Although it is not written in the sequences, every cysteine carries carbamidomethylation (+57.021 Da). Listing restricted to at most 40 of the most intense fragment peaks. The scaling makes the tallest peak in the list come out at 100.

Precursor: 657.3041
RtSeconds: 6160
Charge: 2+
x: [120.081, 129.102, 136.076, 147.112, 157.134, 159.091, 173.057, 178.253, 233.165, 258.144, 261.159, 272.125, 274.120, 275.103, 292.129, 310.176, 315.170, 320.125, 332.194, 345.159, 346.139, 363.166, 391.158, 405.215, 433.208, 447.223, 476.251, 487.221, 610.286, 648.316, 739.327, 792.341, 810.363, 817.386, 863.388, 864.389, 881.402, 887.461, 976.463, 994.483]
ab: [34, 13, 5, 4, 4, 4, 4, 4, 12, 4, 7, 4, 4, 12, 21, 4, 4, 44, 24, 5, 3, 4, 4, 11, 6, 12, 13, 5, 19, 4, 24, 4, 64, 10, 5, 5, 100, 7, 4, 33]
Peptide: N[Deamidated]GFLAAEYDGQK
Certainty: near certain
Formula: C58H84N14O21 | Precursor mass error: +0.1 ppm | Share of listed intensity explained: 84% | Bond coverage: 9 of 11 | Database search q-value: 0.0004 | Protein: C-type LECtin (clec-63, O45444) | Position in protein: 298-309 | Residues whose order the peaks leave open: N1-G2, G10-Q11
Assignments:
881.402 → y8
810.363 → y7
320.125 → b3
120.081 → imm(F)
994.483 → y9
332.194 → y3
739.327 → y6
292.129 → a3
610.286 → y5
129.102 → y1-H2O
233.165 → int FL-CO
447.223 → y4
405.215 → a4
261.159 → int FL
433.208 → b4
136.076 → imm(Y)
864.389 → y8-H2O M+1
487.221 → b5-NH3
863.388 → y8-H2O
147.112 → y1
173.057 → b2
272.125 → int AAE
258.144 → y2-NH3
315.170 → y3-NH3

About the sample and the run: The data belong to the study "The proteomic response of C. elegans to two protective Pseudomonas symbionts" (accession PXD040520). The sample comes from Caenorhabditis elegans. Peptides were produced with trypsin as the protease. The spectra come from Orbitrap Fusion Lumos, and fragmentation was by HCD.